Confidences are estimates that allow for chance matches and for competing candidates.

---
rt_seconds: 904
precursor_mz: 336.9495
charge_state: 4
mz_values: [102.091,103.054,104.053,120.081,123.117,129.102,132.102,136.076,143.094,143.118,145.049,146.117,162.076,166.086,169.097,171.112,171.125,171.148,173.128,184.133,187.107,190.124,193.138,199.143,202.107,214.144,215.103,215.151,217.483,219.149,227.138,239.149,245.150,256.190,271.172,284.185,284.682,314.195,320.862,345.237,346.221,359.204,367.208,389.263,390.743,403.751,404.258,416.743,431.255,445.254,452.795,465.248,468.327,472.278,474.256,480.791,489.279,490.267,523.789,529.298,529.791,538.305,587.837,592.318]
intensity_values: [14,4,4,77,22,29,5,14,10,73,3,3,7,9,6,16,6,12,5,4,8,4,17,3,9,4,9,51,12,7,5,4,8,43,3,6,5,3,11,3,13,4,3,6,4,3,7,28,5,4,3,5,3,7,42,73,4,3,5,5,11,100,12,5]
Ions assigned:
- y3 +TRK, 404.258
- y5 +GM, 592.318
- y7²⁺ +RI, 431.255
- y8²⁺ +V, 480.791
- y8³⁺, 320.862
- y9²⁺ +D, 538.305
- y9³⁺, 359.204
- y10²⁺ +V, 587.837
- b2 +AV, 171.112
- y1-H2O, 129.102
- y8-NH3²⁺, 472.278
- y9-H2O²⁺, 529.298
- y9-NH3²⁺, 529.791
- a2, 143.118
- imm(M), 104.053
Interpretation: AVVDVRIGMTRK (0.99)
Elemental formula: C57H105N19O16S; Monoisotopic mass: 1343.7707 Da; Precursor error: -1.4 ppm; Matched intensity: 40%; Order not shown by the fragments: A1-V2, R6-I7, G8-M9, T10-K12

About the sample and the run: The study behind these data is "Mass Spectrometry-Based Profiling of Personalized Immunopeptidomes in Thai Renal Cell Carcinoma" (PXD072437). The sample originates from Homo sapiens. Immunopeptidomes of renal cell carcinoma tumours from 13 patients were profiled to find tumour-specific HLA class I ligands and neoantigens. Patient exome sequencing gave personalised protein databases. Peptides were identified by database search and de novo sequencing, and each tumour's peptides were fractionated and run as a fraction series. Sample conditions: material: kidney tumour tissue; clinical group: renal cell carcinoma; extract: HLA class I immunopeptides (W6/32 immunoprecipitation); fraction: 2. Sample preparation did not include digestion with a protease. Instrument used: Q Exactive HF.